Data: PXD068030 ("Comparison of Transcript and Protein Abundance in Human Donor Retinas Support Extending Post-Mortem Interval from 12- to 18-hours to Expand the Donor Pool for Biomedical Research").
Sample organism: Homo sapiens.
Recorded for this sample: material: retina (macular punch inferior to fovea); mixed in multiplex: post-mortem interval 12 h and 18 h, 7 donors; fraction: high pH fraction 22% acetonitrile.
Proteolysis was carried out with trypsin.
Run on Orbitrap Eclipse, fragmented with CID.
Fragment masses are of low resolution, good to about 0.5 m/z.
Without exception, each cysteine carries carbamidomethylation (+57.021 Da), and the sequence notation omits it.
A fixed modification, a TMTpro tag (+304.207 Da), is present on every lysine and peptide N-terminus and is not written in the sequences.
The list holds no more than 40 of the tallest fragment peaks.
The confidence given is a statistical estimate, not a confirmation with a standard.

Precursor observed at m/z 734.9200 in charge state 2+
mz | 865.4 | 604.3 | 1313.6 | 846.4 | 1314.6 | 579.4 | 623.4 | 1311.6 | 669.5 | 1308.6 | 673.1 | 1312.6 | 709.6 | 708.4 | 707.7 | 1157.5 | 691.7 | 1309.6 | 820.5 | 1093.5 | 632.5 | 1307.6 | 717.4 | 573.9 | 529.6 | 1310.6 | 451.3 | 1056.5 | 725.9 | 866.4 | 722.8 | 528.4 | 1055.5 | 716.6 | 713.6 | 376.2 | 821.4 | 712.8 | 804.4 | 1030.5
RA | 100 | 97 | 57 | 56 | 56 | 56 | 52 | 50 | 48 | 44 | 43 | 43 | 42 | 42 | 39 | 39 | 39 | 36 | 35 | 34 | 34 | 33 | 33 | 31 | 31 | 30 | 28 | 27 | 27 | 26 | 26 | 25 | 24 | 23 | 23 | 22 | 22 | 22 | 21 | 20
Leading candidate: ALDIEIATYR, 70% / ALDLEIATYR, 25%
Neutral mass: 1467.825 Da
Fragment matches under the best match: y5 = 623.4, y7 = 865.4, y9 = 1093.5, b1 = 376.2, b3 = 604.3, b4 = 717.4, b5 = 846.4, b7 = 1030.5, precursor-18(2+) = 725.9, y7 13C = 866.4